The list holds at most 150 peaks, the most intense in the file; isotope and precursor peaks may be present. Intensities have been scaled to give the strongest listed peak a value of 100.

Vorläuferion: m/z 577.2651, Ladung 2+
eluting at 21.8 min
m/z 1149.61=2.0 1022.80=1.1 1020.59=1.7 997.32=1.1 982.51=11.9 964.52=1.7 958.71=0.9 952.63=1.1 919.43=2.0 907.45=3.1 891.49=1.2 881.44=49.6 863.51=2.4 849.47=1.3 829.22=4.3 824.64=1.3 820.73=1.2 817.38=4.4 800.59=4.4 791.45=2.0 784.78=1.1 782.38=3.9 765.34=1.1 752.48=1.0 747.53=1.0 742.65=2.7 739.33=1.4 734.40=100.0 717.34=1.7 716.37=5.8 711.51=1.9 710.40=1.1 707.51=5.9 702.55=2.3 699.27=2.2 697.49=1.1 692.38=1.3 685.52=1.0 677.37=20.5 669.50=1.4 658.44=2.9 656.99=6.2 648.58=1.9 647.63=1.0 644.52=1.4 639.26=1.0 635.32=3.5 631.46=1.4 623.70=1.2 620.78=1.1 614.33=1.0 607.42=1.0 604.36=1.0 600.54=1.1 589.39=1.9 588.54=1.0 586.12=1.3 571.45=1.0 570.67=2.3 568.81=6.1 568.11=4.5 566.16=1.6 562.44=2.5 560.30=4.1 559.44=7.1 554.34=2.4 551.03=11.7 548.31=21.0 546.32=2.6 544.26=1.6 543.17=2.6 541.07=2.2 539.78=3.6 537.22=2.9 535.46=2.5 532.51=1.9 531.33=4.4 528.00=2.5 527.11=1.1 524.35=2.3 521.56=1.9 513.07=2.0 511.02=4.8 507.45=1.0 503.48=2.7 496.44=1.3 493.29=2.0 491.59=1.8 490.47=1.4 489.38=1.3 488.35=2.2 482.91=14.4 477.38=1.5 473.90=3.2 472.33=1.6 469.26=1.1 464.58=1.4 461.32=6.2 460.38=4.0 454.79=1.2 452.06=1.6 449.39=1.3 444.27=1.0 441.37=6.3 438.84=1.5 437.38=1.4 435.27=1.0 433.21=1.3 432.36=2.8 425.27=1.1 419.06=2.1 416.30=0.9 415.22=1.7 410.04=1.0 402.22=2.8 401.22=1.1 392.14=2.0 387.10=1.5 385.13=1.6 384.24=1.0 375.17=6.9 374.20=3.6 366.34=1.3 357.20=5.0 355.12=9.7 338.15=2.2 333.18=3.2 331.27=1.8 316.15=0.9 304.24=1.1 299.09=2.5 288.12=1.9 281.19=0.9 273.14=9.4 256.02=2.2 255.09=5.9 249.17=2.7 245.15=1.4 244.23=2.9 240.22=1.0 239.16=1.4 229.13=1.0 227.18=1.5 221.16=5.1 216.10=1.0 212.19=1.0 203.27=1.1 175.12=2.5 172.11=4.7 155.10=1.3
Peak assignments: 175.12 is y1, 333.18 is y3, 461.32 is y4, 548.31 is y5, 677.37 is y6, 734.40 is y7, 881.44 is y8, 982.51 is y9, 172.11 is b2, 273.14 is b3, 531.33 is y5-17, 716.37 is y7-18, 863.51 is y8-18, 482.91 is y9-18^2, 255.09 is b3-18, 402.22 is b4-18, 392.14 is a4, 532.51 is y5-17 M+1
Peptide call: GNTFGESQSAR [secure, 99%]
Precursor error: -0.3 ppm
Intensity explained: 48%
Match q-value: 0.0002
Neutral mass: 1152.516 Da
Residues the ladder does not order: G1-N2, S9-A10

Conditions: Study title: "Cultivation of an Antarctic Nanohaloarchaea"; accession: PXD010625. Experimental condition: run type: fraction series; organism: Candidatus Nanohaloarchaeum antarcticus with Halorubrum lacusprofundi (enrichment co-culture); material: cells (whole cell protein extract); extract: SDS-PAGE gel slice, in-gel trypsin digest; fraction: gel slice 95-175 kDa. Peptides were generated by digestion with trypsin. Which instrument? Orbitrap Fusion Lumos. MS2 resolution: low (0.5 m/z tolerance).